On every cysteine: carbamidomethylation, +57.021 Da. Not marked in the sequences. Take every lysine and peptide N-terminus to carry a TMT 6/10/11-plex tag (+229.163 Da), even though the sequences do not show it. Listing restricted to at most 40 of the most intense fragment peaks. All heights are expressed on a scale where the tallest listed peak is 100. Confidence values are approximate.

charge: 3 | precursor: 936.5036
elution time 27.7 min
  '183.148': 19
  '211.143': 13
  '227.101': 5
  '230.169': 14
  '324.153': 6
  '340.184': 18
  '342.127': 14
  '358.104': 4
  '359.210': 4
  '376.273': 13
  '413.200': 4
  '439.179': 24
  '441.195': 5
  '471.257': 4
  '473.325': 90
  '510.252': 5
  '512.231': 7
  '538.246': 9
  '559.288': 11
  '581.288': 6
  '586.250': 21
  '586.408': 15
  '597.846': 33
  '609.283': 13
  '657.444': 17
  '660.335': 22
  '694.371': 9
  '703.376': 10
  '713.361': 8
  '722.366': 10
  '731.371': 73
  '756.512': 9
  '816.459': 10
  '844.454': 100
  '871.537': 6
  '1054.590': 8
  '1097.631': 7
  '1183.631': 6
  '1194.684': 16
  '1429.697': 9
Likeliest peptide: EAETALPIEMDLAPPEDVALPK [very high]
Calculated monoisotopic mass: 2806.5080 Da; Intensity explained: 94%; Backbone bonds with an ion: 16 of 21; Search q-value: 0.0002; Observed mass: 2806.489 Da
Ion assignments:
376.273 → y1
473.325 → y2
586.408 → y3
657.444 → y4
756.512 → y5
871.537 → y6
1097.631 → y8
1194.684 → y9
597.846 → y9^2+
359.210 → b1
559.288 → b3
660.335 → b4
731.371 → b5
844.454 → b6
1054.590 → b8
1183.631 → b9
1429.697 → b11
713.361 → b5-H2O
703.376 → a5
816.459 → a6
183.148 → internal LP-CO
211.143 → internal LP
227.101 → internal PE
324.153 → internal PPE
340.184 → internal PIE
342.127 → internal PED
439.179 → internal PPED
441.195 → internal PEDV
512.231 → internal PEDVA
538.246 → internal PPEDV
586.250 → internal PIEMD
609.283 → internal PPEDVA
230.169 → intact tag

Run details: Enzyme: trypsin. Fragmentation = HCD.